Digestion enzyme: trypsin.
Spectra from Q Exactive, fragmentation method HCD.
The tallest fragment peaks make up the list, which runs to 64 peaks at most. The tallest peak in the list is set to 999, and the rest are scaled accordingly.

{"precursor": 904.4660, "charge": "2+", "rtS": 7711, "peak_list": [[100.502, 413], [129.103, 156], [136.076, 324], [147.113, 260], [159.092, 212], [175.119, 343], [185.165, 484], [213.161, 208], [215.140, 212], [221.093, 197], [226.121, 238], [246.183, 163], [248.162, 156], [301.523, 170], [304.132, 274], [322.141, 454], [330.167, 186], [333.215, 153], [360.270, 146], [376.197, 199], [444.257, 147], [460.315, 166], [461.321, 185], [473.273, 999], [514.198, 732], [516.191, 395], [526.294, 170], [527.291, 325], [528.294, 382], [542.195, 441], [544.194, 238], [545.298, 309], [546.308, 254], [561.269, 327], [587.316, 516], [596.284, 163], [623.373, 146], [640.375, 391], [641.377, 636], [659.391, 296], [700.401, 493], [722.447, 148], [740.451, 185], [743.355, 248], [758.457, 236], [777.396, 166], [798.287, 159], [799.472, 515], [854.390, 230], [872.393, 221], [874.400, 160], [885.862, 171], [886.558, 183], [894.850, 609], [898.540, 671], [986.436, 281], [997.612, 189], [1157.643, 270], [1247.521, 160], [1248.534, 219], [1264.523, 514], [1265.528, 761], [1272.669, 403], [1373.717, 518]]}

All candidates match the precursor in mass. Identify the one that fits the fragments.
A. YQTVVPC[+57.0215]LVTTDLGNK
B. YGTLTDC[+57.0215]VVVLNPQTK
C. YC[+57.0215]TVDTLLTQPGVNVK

Answer: B
Count of matched b and y ions: 1 for A, 13 for B and 2 for C.

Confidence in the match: 99%
Interpreted peaks: y1-H2O at 129.103 | immonium Y at 136.076 | y1 at 147.113 | b2 at 221.093 | y2 at 248.162 | b3-H2O at 304.132 | b3 at 322.141 | int(LTD) at 330.167 | y4 at 473.273 | y5 at 587.316 | y6 at 700.401 | y7 at 799.472 | y8 at 898.540 | y9 at 997.612 | y10 at 1157.643 | y11 at 1272.669 | y12 at 1373.717